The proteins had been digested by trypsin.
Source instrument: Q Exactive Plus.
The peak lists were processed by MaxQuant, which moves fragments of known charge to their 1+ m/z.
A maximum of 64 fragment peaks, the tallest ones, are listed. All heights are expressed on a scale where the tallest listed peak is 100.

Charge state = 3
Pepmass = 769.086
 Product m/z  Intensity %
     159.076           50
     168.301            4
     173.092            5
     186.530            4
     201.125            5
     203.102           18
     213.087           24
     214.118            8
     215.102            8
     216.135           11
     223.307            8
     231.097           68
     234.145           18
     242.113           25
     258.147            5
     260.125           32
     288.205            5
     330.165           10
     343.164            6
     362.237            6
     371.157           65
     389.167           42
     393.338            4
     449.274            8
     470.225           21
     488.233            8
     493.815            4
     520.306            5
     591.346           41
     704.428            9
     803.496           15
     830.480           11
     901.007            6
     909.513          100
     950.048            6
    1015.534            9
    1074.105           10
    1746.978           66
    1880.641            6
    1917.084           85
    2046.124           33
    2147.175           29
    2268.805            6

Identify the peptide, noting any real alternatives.
SATEVASMILRIDDVIAASKSK
Probability: 99%

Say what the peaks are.
234.145: y2 +SK
362.237: y3 +K
449.274: y4 +S
520.306: y5 +A
591.346: y6 +A
704.428: y7 +I
803.496: y8 +V
830.480: y15(2+)
1746.978: y16 +S
909.513: y17(2+) +A
1917.084: y18 +V
2046.124: y19 +E
2147.175: y20 +T
1074.105: y20(2+)
159.076: b2 +SA
260.125: b3 +T
389.167: b4 +E
488.233: b5 +V
216.135: y2-H2O
1015.534: y10-H2O
901.007: y17-NH3(2+)
950.048: y18-H2O(2+)
242.113: b3-H2O
371.157: b4-H2O
470.225: b5-H2O
173.092: internal AT
203.102: internal TE-CO
213.087: internal TE-H2O
215.102: internal DV
231.097: internal TE
258.147: internal VAS
330.165: internal TEV

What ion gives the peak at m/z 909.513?
m/z 909.513 is labelled y17(2+), which refers to the last 17 residues (ASMILRIDDVIAASKSK), charge 2+.

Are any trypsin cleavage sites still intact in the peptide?
2, after R11 and K20.

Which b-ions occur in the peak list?
b2, b3, b4 and b5.

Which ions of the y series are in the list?
y2, y3, y4, y5, y6, y7, y8, y15, y16, y17, y18, y19 and y20.